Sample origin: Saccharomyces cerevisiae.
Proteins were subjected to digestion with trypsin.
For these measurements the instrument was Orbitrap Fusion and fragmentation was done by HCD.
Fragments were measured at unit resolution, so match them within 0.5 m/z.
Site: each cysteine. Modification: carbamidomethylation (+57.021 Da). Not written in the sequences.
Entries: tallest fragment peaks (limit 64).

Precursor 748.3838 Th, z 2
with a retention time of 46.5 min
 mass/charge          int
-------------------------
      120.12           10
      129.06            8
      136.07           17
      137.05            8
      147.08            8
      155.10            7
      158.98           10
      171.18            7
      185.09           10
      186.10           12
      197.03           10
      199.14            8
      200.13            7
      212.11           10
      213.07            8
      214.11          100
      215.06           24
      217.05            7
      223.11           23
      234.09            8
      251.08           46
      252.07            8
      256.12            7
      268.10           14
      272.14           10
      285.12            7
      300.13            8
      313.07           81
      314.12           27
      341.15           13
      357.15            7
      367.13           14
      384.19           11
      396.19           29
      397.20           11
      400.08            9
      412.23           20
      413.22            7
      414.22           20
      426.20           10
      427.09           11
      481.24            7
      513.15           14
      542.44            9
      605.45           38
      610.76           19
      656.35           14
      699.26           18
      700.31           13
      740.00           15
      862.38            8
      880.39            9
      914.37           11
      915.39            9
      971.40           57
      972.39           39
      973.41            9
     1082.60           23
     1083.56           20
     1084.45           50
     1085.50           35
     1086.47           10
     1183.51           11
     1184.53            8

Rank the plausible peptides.
VNVVLGSQWGDEGK[Label:13C(6)15N(2)]
Posterior probability: 99%
Competing matches: none close

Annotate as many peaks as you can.
- y1, 155.10
- y2, 212.11
- y3, 341.15
- y5, 513.15
- y6, 699.26
- y7²⁺, 414.22
- y8, 914.37
- y9, 971.40
- y10, 1084.45
- y11, 1183.51
- b2, 214.11
- b3, 313.07
- b4, 412.23
- b2-NH3, 197.03
- a2, 186.10
- a3, 285.12
- a4, 384.19
- Imm-W, 158.98
- b4 M+1, 413.22
- y9 M+1, 972.39
- y10 M+1, 1085.50
- y11 M+1, 1184.53

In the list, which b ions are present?
b2, b3 and b4.

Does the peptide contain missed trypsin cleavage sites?
No site was missed.

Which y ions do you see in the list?
y1, y2, y3, y5, y6, y7, y8, y9, y10 and y11.